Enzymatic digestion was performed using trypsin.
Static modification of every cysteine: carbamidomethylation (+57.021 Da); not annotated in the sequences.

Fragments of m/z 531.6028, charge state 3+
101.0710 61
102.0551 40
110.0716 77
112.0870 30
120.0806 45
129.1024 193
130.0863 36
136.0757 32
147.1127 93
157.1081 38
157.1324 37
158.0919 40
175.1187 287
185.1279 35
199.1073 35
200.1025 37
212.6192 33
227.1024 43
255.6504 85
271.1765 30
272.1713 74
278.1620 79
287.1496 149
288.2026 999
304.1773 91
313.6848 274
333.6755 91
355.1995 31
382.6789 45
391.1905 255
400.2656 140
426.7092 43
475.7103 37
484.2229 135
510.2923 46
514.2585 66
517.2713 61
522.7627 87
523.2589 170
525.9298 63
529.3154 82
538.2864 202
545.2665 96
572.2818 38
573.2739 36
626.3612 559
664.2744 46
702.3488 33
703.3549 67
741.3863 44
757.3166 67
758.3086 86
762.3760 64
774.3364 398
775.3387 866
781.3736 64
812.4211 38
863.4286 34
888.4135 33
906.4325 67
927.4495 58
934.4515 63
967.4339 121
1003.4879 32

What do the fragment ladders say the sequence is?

Precursor m/z 531.6028 at 3+ works out to 1591.787 Da neutral mass.

y-ion series, C-terminus onward, starting at 19.018 (water plus a proton):
y1 175.1187: +156.1009 = R
y2 272.1713: +97.0526 = P
y3 400.2656: +128.0943 = K
y4 529.3154: +129.0498 = E
y5 626.3612: +97.0458 = P
y6 741.3863: +115.0251 = D
y7 812.4211: +71.0348 = A
y8 927.4495: +115.0284 = D
Spacing between the final y ion and MH+: 665.34 = residues not identified by this step

Here is the b series, read from the N-terminus and starting from a proton (1.007):
b2 304.1773: +303.1700 = a gap that could be F + R
b4 538.2864: +234.1091 = a gap that could be A + Y, or F + S, or H + P
b6 781.3736: +243.0872 = a gap that could be D + Q, or E + N, or G + W
b? 967.4339: +186.0603 = a gap that could be W, or A + D, or E + G

Between the cleavages of b 538.2864 and y 927.4495, by the precursor mass: 128.07 = Q

Combined: <gap 303.1700><gap 234.1091>QDADPEKPR. These steps give only the mass of each gap.

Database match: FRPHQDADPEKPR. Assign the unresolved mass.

The gap of 303.1700 is FR, calculated 303.170.
The gap of 234.1091 is PH, calculated 234.112.
The whole peptide comes to 1591.786 Da, against 1591.787 measured.

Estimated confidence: secure
What each peak is:
101.0710	imm. Q
102.0551	imm. E
110.0716	imm. H
112.0870	imm. R-NH3
120.0806	imm. F
157.1081	y1-H2O
158.0919	y1-NH3
175.1187	y1
199.1073	internal PE-CO
227.1024	internal PE
272.1713	y2
287.1496	b2-NH3
304.1773	b2
313.6848	y5^2+
333.6755	b5^2+
355.1995	internal PEK
382.6789	b6-NH3^2+
391.1905	b6^2+
400.2656	y3
426.7092	b7^2+
475.7103	b8-NH3^2+
484.2229	b8^2+
510.2923	a4
525.9298	prec-NH3^3+
529.3154	y4
538.2864	b4
626.3612	y5
741.3863	y6
781.3736	b6
812.4211	y7
927.4495	y8
967.4339	b8